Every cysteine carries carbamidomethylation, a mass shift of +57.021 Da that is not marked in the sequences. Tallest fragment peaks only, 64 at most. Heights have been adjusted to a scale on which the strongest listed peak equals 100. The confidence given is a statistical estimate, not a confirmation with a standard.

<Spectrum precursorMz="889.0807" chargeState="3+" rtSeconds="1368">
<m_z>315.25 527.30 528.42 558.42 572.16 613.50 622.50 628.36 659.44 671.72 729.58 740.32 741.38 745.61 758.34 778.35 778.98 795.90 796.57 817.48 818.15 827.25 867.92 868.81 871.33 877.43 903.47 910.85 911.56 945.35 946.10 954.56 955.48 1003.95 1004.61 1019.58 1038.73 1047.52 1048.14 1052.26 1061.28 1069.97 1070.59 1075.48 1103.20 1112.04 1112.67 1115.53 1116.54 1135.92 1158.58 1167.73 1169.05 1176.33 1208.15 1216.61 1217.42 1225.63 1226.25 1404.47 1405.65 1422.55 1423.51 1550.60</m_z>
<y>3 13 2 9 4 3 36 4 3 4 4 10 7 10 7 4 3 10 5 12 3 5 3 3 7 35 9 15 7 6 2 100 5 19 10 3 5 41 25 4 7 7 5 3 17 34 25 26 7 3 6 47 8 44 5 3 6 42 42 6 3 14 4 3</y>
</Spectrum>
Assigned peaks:
315.25 → b3
527.30 → y5
528.42 → y5 iso1
558.42 → y11²⁺
572.16 → b5
622.50 → y12²⁺
628.36 → y6
659.44 → b6
740.32 → b7-H2O
745.61 → y14²⁺
758.34 → b7
795.90 → y15²⁺
817.48 → y23³⁺ or a8
903.47 → y9
910.85 → y17²⁺
954.56 → y18²⁺
1003.95 → y19²⁺
1019.58 → b19²⁺
1047.52 → y20²⁺
1069.97 → b20²⁺
1075.48 → b10
1103.20 → y21-H2O²⁺
1112.04 → y21²⁺
1115.53 → y11
1116.54 → y11 iso1
1158.58 → b11-H2O
1169.05 → b22²⁺
1176.33 → y22²⁺
1216.61 → y23-H2O²⁺
1225.63 → y23²⁺
1422.55 → b13
1423.51 → b13 iso1
1550.60 → b14
Possible peptides: {"SQVQESVSN(+0.98)DTM(+15.99)VKPDSSTTPTPGR": "95%"}
Modified residues: deamidation on N9 and oxidation on M12
Intensity explained: 64%
Species: Arabidopsis thaliana

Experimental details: Source species: Arabidopsis thaliana. The study examines autophosphorylation sites of recombinant Arabidopsis phototropin2 (Phot2). Wild-type Phot2 or a kinase-dead derivative (Phot2-DN) was incubated with ATP under different conditions, such as blue light or darkness, and then analysed for phosphorylation. Sample conditions: material: recombinant phototropin2 protein. The peptides come from proteins digested with trypsin. Mass spectrometer: LTQ Orbitrap. Fragmentation method: CID. Fragments were measured at unit resolution, so match them within 0.5 m/z.